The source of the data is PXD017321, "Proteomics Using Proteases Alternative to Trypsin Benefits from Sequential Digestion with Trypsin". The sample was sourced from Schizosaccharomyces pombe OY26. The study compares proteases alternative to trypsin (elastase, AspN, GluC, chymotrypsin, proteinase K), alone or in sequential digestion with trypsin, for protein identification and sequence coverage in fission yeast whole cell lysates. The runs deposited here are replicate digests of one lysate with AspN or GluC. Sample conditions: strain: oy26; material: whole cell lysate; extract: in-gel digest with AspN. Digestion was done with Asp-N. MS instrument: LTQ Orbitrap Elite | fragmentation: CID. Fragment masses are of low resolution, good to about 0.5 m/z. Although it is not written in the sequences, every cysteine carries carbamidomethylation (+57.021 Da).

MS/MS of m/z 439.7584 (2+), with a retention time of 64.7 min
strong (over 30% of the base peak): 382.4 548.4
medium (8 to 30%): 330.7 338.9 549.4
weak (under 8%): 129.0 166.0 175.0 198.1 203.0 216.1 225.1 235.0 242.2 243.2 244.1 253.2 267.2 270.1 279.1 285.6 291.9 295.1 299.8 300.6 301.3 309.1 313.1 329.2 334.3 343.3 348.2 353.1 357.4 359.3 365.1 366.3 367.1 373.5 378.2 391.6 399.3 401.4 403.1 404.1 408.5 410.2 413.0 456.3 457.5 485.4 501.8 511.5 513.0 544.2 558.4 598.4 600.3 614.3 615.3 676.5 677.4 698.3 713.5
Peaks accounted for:
166.0: y1
279.1: y2
548.4: y4
676.5: y5
338.9: y5 2+
382.4: y6 2+
600.3: b5
313.1: b3-H2O
549.4: y4 M+1
677.4: y5 M+1
Call: DSKIRIF 99%
PTMs: none; Mass error: +0.1 ppm; Bond coverage: 5 of 6; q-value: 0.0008; Precursor neutral mass: 877.502 Da; Residues whose order the peaks leave open: I4-R5